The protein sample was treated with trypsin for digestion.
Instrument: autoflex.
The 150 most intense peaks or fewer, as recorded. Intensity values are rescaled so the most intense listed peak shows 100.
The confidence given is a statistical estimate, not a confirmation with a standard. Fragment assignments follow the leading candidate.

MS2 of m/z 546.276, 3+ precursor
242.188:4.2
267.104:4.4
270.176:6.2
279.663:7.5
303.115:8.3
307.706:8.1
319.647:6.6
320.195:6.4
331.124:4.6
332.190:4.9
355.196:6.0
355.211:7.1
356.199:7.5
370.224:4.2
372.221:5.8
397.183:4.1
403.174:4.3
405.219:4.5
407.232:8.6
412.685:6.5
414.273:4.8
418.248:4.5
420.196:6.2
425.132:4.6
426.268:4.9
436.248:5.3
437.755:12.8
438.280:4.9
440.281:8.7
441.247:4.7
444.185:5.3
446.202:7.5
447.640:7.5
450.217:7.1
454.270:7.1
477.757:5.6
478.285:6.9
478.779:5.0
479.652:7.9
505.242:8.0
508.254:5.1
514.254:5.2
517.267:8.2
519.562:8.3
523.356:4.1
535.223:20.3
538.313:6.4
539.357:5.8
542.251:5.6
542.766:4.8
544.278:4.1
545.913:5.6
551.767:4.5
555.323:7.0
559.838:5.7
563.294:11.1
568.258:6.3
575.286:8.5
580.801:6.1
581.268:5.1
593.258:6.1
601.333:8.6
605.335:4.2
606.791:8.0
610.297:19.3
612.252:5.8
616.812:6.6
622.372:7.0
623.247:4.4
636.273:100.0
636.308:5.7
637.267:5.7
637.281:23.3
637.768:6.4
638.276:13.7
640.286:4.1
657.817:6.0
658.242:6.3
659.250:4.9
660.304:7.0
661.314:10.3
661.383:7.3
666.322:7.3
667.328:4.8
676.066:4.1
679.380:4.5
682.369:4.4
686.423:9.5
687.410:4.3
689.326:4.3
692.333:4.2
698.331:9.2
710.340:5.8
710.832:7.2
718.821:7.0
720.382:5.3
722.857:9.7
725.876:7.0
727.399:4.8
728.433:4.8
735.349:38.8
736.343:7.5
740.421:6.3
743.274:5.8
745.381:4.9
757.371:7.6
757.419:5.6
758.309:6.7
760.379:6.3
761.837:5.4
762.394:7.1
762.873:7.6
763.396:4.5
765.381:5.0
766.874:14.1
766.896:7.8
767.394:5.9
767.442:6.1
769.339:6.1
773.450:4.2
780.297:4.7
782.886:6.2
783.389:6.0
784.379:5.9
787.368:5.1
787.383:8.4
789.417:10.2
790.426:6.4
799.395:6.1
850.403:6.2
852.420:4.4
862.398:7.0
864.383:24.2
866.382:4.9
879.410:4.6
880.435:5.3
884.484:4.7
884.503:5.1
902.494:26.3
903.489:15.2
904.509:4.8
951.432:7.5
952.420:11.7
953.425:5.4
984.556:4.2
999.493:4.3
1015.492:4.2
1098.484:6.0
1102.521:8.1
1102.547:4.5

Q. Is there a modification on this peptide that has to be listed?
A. None to report.

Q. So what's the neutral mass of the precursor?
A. It comes to 1635.806 Da, via (m/z − 1.00728) × 3.

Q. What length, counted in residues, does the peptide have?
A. Its length is 14 residues.

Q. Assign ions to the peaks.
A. 242.188: b2 | 270.176: b5(2+) | 331.124: int(TDN) | 403.174: y3-NH3 | 420.196: y3 | 426.268: int(KPTV) | 440.281: b4 | 535.223: y4 | 539.357: b5 | 636.273: y5 | 637.281: y5 M+1 | 657.817: b12-NH3(2+) | 661.314: int(PTVFSE) | 686.423: b6 | 689.326: y12-H2O(2+) | 698.331: y12(2+) | 722.857: b13-H2O(2+) | 735.349: y6 | 762.394: y13(2+) | 773.450: b7 | 864.383: y7 | 884.503: b8-H2O | 902.494: b8 | 951.432: y8 | 1098.484: y9

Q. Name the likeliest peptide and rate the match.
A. {"IKPTVFSEVTDNMR": "99%"}

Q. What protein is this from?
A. Retinaldehyde dehydrogenase 3 (ALDH1A3, P47895), residues 393 to 406.

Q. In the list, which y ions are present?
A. y3, y4, y5, y6, y7, y8, y9, y12 and y13.

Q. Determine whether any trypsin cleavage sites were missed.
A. It has none.

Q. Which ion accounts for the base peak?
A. The ion y5 gives the peak at m/z 636.273; it corresponds to the last 5 residues (TDNMR), charge 1+.